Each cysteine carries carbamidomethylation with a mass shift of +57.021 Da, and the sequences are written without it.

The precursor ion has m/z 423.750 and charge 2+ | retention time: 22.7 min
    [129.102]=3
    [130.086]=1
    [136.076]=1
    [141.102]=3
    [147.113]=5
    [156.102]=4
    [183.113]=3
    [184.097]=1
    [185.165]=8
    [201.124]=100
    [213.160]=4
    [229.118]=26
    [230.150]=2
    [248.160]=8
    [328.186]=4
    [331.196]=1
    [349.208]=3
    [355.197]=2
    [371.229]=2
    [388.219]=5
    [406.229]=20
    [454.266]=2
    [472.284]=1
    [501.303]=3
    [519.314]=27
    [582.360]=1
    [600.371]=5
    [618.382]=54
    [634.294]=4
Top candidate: DIVLGTTK, probability 99%
Modifications: none; Formula: C37H67N9O13; Theoretical neutral mass: 845.4858 Da; Bonds covered: 6 of 7; Stretches of unproven order: D1-I2
Annotated peaks:
m/z 129.10: y1-18
m/z 130.09: y1-17
m/z 147.11: y1
m/z 185.17: internal-IV-28
m/z 201.12: a2
m/z 213.16: internal-IV
m/z 229.12: b2
m/z 230.15: y2-18
m/z 248.16: y2
m/z 328.19: b3
m/z 331.20: y3-18
m/z 349.21: y3
m/z 371.23: internal-VLGT
m/z 388.22: y4-18
m/z 406.23: y4
m/z 501.30: y5-18
m/z 519.31: y5
m/z 600.37: y6-18
m/z 618.38: y6

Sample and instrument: Digestion protease: trypsin. Acquisition: HCD on Orbitrap Exploris 480.